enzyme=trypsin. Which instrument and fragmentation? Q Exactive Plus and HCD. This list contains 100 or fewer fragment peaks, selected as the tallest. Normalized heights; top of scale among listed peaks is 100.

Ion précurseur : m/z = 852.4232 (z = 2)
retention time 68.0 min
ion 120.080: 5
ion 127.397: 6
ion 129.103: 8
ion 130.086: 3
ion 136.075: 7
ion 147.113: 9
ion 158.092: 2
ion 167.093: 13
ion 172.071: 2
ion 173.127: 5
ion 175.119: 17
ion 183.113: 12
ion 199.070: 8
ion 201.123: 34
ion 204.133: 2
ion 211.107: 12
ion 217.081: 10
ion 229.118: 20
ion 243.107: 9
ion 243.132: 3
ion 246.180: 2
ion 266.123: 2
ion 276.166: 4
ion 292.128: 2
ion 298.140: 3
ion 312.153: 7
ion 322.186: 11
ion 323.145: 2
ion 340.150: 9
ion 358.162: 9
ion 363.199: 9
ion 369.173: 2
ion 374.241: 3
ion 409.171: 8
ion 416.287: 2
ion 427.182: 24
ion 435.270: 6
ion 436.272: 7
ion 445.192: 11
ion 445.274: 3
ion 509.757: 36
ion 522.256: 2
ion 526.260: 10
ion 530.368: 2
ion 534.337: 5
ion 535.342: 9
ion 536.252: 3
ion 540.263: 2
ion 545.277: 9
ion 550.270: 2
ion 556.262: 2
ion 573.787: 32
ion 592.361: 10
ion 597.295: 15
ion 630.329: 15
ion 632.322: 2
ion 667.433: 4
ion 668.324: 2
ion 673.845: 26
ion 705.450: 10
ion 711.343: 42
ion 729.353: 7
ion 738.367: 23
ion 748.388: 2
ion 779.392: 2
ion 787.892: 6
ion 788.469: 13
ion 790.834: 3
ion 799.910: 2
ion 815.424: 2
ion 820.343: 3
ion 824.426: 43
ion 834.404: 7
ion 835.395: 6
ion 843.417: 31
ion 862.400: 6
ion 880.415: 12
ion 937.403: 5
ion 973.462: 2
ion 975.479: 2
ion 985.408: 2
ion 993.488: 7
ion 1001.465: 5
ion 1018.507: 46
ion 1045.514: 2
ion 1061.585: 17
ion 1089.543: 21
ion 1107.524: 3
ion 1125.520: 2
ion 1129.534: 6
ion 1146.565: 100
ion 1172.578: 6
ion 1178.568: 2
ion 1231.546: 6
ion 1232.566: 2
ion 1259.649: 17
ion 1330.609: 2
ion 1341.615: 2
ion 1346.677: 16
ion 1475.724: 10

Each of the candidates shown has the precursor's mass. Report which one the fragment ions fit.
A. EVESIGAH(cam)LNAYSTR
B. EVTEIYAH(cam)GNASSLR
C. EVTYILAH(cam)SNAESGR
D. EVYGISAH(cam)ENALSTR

Select A (EVESIGAH(cam)LNAYSTR).

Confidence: strong
Peak labels: 1146.57 [y10+]; 1018.51 [y8+]; 824.43 [y7+]; 711.34 [y6+]; 509.76 [y8++]; 201.12 [a2+]; 573.79 [y10++]; 843.42 [precursor-H2O++]; 673.85 [y12++]; 427.18 [b4-H2O+]; 738.37 [y13++]; 1089.54 [y9+]; 229.12 [b2+]; 1259.65 [y11+]; 175.12 [y1+]; 1346.68 [y12+]; 597.30 [y5+]; 630.33 [y11++]; 211.11 [b2-H2O+]; 880.42 [b8+]; 445.19 [b4+]; 217.08 [int(ES)]; 1475.72 [y13+]; 526.26 [y4+]; 340.15 [b3-H2O+]; 358.16 [b3+]; 545.28 [y9++]; 363.20 [y3+]; 199.07 [int(ES-H2O)]; 136.08 [Imm-Y]; 729.35 [y13-H2O++]; 787.89 [y14++]; 1129.53 [y10-NH3+]; 862.40 [b8-H2O+]; 276.17 [y2+]; 158.09 [y1-NH3+]; 323.15 [int(GAH(cam))]; 779.39 [y14-NH3++]; 540.26 [b5-H2O+]; 266.12 [int(AH(cam))]; 668.32 [b7-H2O+]